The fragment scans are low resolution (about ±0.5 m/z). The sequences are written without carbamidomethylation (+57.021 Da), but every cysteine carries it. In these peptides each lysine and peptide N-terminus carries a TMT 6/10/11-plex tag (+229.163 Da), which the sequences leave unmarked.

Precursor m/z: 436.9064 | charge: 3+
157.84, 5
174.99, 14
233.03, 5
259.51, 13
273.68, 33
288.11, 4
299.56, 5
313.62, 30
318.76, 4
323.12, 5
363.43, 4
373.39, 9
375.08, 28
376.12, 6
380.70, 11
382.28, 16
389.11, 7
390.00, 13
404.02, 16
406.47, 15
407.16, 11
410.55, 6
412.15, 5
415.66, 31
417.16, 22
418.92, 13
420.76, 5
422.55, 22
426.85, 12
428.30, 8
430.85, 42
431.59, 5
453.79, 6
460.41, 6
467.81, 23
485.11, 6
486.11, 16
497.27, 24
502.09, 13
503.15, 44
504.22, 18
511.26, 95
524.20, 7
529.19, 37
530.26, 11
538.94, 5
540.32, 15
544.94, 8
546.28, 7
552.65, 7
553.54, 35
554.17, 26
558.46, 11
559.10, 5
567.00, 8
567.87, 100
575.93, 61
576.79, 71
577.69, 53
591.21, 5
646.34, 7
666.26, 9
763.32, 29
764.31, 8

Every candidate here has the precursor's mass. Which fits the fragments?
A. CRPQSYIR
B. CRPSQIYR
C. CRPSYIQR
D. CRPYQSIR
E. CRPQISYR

Selected: D, CRPYQSIR. Matches (b and y ions) = 11 for A, 10 for B, 10 for C, 15 for D and 10 for E.

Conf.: confident
Assignments:
y1	174.99
y2	288.11
y3	375.08
y4	503.15
y5	666.26
y6	763.32
y6^2	382.28
y7^2	460.41
b1	390.00
b2	546.28
b2^2	273.68
b4^2	404.02
b5^2	467.81
b6^2	511.26
b7^2	567.87
b2-NH3	529.19
p-H2O^3	430.85
y3 13C	376.12
y4 13C	504.22
b2-NH3 13C	530.26
y6 13C	764.31